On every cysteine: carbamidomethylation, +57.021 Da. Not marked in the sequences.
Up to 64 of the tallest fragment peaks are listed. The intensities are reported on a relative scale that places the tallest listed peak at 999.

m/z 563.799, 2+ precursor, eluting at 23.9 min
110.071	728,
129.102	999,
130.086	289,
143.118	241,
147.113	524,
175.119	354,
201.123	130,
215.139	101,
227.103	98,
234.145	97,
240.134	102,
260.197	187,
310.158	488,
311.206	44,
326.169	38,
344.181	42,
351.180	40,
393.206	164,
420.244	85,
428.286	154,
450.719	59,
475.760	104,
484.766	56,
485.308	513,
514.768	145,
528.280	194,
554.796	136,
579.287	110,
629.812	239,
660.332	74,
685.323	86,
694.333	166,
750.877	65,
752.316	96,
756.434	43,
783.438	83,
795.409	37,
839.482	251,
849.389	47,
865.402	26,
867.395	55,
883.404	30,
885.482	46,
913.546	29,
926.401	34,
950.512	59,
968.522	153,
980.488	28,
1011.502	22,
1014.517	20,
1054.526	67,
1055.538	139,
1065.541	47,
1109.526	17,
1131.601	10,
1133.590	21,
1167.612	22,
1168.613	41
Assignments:
  147.11 y1 +K
  260.20 y2 +L
  428.29 y4 +PA
  485.31 y5 +G
  839.48 y6 +K[Biotin]
  420.24 y6²⁺
  968.52 y7 +E
  484.77 y7²⁺
  528.28 y8²⁺ +S
  867.40 b7
  980.49 b8 +L
  129.10 y1-H2O
  130.09 y1-NH3
  950.51 y7-H2O
  475.76 y7-H2O²⁺
  849.39 b7-H2O
  554.80 p-H2O²⁺
Best match: ASEK[Biotin]GPALK
Confidence in the match: 90%
Molecular formula: C49H83N13O15S | Matched intensity: 46% | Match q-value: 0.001 | Protein match: Phosphatidylinositol 4-kinase alpha (PI4KA, P42356) | Position in protein: 751-759

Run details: Biological source: Homo sapiens. The protease used was trypsin. Fragmented by HCD.